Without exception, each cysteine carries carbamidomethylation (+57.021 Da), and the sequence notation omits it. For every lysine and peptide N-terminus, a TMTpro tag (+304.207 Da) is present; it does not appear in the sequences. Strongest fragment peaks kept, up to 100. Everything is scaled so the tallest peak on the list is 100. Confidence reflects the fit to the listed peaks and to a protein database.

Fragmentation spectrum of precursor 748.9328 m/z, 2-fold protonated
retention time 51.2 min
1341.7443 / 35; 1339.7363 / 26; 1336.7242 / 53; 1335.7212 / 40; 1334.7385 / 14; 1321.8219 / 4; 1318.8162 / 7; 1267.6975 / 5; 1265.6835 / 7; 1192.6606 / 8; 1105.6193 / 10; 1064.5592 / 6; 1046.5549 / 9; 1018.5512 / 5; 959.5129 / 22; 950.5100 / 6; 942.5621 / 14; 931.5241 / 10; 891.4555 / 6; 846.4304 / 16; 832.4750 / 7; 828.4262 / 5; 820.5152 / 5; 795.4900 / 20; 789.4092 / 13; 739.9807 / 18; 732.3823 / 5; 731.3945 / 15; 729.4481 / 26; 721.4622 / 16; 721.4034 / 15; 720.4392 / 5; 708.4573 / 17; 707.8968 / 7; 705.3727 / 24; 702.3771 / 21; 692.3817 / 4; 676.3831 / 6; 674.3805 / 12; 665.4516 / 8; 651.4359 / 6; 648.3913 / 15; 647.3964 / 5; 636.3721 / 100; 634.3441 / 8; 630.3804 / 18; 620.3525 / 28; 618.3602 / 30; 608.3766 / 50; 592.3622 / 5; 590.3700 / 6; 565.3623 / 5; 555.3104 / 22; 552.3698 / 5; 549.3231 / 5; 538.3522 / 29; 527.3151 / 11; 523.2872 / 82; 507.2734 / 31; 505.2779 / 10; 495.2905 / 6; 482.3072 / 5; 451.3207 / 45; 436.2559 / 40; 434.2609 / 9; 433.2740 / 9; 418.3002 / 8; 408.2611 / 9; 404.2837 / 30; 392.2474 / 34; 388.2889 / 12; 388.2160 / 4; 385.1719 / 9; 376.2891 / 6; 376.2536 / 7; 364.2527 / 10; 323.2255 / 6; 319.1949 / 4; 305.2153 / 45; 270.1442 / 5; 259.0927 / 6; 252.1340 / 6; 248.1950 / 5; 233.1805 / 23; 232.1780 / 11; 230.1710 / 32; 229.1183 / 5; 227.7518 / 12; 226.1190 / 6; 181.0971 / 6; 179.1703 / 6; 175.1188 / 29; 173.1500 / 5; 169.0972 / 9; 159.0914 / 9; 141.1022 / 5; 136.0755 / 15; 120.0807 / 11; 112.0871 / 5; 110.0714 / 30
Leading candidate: SYFSGLSK (very high)
Modifications: only the fixed ones
Calculated monoisotopic mass: 1495.8532 Da
Error: -1.4 ppm
Share of listed intensity explained: 26%
Bonds covered: 7 of 7
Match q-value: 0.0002
Taxon: Homo sapiens
Neutral mass: 1495.851 Da
Matched peaks: 451.3207 = y1 | 538.3522 = y2 | 651.4359 = y3 | 708.4573 = y4 | 795.4900 = y5 | 942.5621 = y6 | 1105.6193 = y7 | 392.2474 = b1 | 555.3104 = b2 | 702.3771 = b3 | 789.4092 = b4 | 846.4304 = b5 | 959.5129 = b6 | 1046.5549 = b7 | 828.4262 = b5-H2O | 364.2527 = a1 | 527.3151 = a2 | 674.3805 = a3 | 931.5241 = a6 | 1018.5512 = a7 | 120.0807 = F immonium | 136.0755 = Y immonium | 305.2153 = whole tag

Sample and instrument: Derived from Homo sapiens. Experimental condition: material: cells. Protein cleavage by trypsin. Fragmented using HCD.